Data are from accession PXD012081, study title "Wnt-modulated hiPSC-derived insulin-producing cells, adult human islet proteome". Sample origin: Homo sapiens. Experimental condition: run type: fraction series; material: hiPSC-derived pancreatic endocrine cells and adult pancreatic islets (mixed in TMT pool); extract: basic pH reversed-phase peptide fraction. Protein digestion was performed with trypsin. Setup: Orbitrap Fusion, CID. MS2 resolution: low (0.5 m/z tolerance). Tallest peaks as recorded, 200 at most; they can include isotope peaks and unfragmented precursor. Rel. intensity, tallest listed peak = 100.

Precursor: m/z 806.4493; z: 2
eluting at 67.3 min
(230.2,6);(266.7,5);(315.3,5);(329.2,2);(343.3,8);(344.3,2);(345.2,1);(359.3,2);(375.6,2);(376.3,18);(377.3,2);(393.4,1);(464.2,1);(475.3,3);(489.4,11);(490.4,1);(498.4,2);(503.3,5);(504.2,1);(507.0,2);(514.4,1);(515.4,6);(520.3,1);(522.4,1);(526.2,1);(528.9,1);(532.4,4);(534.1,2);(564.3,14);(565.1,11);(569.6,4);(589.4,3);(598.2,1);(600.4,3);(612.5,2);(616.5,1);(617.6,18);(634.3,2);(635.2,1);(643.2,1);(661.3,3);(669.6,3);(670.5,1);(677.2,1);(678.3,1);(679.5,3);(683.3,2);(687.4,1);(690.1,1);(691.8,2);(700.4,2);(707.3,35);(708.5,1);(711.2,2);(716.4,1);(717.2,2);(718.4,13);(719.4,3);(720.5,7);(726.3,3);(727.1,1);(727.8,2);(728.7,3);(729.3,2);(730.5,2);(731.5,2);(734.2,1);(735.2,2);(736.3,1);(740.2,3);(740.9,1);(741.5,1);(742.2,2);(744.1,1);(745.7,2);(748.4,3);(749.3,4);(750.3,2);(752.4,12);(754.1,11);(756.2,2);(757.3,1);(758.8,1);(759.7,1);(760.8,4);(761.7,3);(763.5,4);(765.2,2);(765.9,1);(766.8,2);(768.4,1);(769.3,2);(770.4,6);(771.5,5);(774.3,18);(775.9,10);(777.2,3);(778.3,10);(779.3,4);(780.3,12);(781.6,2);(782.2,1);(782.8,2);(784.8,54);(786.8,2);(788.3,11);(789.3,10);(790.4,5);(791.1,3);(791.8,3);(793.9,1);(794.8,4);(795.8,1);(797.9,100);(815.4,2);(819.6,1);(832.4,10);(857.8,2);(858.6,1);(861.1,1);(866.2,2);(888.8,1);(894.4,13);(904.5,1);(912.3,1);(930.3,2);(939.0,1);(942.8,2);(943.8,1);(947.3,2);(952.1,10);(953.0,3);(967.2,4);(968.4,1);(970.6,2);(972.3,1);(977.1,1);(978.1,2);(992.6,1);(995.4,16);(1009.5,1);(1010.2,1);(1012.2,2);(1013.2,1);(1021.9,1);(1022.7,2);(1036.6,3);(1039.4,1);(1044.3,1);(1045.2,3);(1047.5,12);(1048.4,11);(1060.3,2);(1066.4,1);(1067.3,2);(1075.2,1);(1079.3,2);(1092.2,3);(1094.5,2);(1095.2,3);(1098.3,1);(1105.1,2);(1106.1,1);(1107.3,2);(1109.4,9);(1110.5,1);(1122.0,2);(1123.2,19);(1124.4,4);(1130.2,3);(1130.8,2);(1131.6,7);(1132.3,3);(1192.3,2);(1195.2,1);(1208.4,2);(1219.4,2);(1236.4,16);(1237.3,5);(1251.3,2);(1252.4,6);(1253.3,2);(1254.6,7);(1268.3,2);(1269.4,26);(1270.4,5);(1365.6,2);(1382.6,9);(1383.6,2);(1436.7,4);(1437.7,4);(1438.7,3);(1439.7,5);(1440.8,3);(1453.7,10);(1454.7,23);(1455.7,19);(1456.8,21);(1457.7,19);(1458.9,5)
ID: (tmt)-LC(cam)NYNTQLK(tmt) [almost certain, 99%]
PTMs: a TMT 6/10/11-plex tag on the N-terminus, carbamidomethylation on C2 and a TMT 6/10/11-plex tag on K9 | Molecular formula: C65[13C]8H120N16[15N]2O20S | Theoretical neutral mass: 1610.8856 Da | Precursor error: -1.0 ppm | Matched intensity: 23% | Backbone bonds with an ion: 6 of 8 | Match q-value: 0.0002 | Source protein: Zinc finger homeobox protein 4 (ZFHX4, Q86UP3) | Position in protein: 921-929 | Organism: Homo sapiens | Observed mass: 1610.884 Da | Stretches of unproven order: N3-Y4, T6-Q7
Ion assignments: 1269.4: y8 | 1123.2: b7 | 617.6: y3 or b3 | 376.3: y1 | 995.4: b6 or y6 | 1236.4: b8 | 718.4: y4 | 894.4: b5 | 780.3: b4 | 489.4: y2 | 832.4: y5 | 1109.4: y7 | 343.3: b1 | 503.3: b2 | 1237.3: b8 isotope | 315.3: a1 | 1270.4: y8 isotope | 1124.4: b7 isotope | 475.3: a2 | 719.4: y4 isotope | 815.4: y5-NH3 | 377.3: y1 isotope | 700.4: y4-H2O | 490.4: y2 isotope | 1110.5: y7 isotope | 504.2: b2 isotope